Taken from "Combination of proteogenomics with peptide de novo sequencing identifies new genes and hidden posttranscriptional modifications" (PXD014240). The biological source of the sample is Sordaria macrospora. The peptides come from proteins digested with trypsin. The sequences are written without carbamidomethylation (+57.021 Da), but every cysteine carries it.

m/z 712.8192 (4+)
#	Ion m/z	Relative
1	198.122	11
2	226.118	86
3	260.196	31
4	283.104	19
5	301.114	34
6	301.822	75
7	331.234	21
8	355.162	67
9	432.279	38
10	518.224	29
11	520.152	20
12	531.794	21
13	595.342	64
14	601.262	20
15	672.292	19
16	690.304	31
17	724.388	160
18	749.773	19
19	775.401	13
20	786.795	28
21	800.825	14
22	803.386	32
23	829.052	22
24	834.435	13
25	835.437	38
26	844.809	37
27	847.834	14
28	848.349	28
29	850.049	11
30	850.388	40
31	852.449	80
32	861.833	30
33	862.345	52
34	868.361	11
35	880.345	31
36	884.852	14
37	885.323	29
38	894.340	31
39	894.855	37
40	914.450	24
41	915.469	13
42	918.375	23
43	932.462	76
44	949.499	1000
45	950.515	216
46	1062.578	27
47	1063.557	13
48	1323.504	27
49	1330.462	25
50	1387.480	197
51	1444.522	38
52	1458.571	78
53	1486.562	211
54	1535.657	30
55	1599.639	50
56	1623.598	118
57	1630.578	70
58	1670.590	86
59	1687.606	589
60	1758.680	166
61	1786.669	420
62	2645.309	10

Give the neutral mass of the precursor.
Neutral mass: 2847.248 Da; formula: (m/z − 1.00728) × 4.

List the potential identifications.
DGQPCM[Oxidation]DHDRSEGEGVLPQEYTALK (very strong)

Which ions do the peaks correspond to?
949.499: y8
1687.606: b15
1786.669: b16
1758.680: a16
724.388: y6
1623.598: b15-64
226.118: QP internal
1670.590: b15-17
852.449: y7
932.462: y8-17
1630.578: b14
355.162: PQE internal
595.342: y5
1444.522: b12
432.279: y4
301.114: b3
260.196: y2
690.304: PQEYTA internal
518.224: PQEY internal
885.323: b16-17^2
1062.578: y9
331.234: y3
531.794: y9^2
520.152: PCM[Oxidation]D internal
283.104: b3-18
834.435: y7-18
198.122: QP-28 internal
850.049: y22^3